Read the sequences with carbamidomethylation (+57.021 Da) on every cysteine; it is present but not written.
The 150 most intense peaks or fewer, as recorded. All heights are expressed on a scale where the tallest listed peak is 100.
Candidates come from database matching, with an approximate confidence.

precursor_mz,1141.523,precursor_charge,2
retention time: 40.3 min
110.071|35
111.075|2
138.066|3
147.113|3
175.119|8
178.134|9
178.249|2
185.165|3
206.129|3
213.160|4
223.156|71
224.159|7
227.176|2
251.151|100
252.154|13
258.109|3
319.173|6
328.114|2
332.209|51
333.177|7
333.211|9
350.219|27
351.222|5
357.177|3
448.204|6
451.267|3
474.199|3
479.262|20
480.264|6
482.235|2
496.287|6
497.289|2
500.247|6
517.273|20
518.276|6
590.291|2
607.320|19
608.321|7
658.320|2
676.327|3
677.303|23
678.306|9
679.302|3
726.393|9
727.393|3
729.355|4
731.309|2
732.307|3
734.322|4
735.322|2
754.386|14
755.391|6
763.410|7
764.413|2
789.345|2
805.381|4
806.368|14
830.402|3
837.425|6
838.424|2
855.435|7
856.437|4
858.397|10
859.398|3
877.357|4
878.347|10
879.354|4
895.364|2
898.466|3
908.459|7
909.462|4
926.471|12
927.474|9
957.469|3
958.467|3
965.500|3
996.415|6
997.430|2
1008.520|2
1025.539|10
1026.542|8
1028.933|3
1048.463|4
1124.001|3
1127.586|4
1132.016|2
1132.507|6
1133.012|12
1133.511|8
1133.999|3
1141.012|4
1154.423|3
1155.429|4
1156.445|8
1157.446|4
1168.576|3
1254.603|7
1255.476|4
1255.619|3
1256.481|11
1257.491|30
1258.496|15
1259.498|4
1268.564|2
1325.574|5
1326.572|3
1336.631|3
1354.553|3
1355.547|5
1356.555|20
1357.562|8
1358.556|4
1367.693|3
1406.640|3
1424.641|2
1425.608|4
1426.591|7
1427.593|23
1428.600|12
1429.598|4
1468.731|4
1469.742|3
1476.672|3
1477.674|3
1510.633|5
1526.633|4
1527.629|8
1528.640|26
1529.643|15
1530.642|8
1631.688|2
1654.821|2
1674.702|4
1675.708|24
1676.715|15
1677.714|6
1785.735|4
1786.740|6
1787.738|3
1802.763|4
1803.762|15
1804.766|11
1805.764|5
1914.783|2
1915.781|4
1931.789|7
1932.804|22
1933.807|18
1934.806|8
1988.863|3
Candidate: HLVEQFTAVTCTW(diox)CPTGSR, probability 0.90
Formula: C97H148N28O32S2
Calculated monoisotopic mass: 2281.0256 Da
Intensity explained: 77%
Cleavages seen: 15 of 18
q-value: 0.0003
Measured neutral mass: 2281.031 Da
Peak identities:
110.071: Imm-H
111.075: Imm-H M+1
175.119: y1
185.165: internal-LV-CO
213.160: internal-LV
223.156: a2
224.159: a2 M+1
251.151: b2
252.154: b2 M+1
258.109: internal-EQ
319.173: y3
332.209: b3-H2O
333.211: b3-H2O M+1
350.219: b3
351.222: b3 M+1
357.177: internal-VEQ
451.267: a4
479.262: b4
480.264: b4 M+1
500.247: y5-NH3
517.273: y5
518.276: y5 M+1
590.291: b5-NH3
607.320: b5
608.321: b5 M+1
677.303: y6
678.306: y6 M+1
726.393: a6
727.393: a6 M+1
754.386: b6
755.391: b6 M+1
837.425: b7-H2O
838.424: b7-H2O M+1
855.435: b7
856.437: b7 M+1
877.357: y7-H2O
878.347: y7-NH3
879.354: y7-NH3 M+1
895.364: y7
908.459: b8-H2O
909.462: b8-H2O M+1
926.471: b8
927.474: b8 M+1
996.415: y8
1008.520: b9-NH3
1025.539: b9
1026.542: b9 M+1
1132.507: precursor-H2O++
1133.012: precursor-NH3++
1133.511: precursor-NH3++ M+1
1156.445: y9
1157.446: y9 M+1
1257.491: y10
1258.496: y10 M+1
1259.498: y10 M+2
1356.555: y11
1357.562: y11 M+1
1358.556: y11 M+2
1427.593: y12
1428.600: y12 M+1
1429.598: y12 M+2
1510.633: y13-H2O
1528.640: y13
1529.643: y13 M+1
1530.642: y13 M+2
1675.708: y14
1676.715: y14 M+1
1677.714: y14 M+2
1785.735: y15-H2O
1786.740: y15-NH3
1787.738: y15-NH3 M+1
1803.762: y15
1804.766: y15 M+1
1805.764: y15 M+2
1914.783: y16-H2O
1915.781: y16-NH3
1932.804: y16
1933.807: y16 M+1
1934.806: y16 M+2

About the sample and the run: The material is from Prevotella intermedia ATCC 25611 = DSM 20706. The proteins underwent trypsin digestion. Instrument: Orbitrap Fusion Lumos.